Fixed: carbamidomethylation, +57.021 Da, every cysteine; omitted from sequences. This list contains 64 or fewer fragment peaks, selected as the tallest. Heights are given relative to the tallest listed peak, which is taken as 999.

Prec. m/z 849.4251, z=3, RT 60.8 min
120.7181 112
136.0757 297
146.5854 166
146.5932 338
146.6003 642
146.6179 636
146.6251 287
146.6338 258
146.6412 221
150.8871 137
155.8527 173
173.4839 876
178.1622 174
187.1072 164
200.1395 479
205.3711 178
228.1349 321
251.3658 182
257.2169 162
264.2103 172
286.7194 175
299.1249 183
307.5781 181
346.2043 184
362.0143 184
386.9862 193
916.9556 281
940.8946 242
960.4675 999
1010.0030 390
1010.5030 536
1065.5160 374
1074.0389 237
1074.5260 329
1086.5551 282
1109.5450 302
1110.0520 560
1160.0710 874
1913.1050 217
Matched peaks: y14++ (916.9556); y15++ (960.4675); y16++ (1010.0030); y17++ (1074.0389); y18++ (1109.5450); y19++ (1160.0710); b2+ (228.1349); y17-NH3++ (1065.5160); a2+ (200.1395); y16++ isotope (1010.5030); y18++ isotope (1110.0520)
First choice: NITAQVSIQNNLFEEQERQER - 90%
Modified residues: none; Calculated mass: 2545.2521 Da; Intensity explained: 42%; Cleavages seen: 6 of 20; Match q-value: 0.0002; Species: Homo sapiens; Order not fixed by the main ion series: N1-I2, I8-R21

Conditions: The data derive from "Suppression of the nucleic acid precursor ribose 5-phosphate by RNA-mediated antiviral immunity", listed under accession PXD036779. This sample is of Homo sapiens origin. Experimental condition: strain: HEK293 (PKR suppressed); material: cells; time: 48 h after transfection; extract: GFP-Trap pull-down, tryptic digest. Enzyme: trypsin. The measurements were made on Orbitrap Fusion.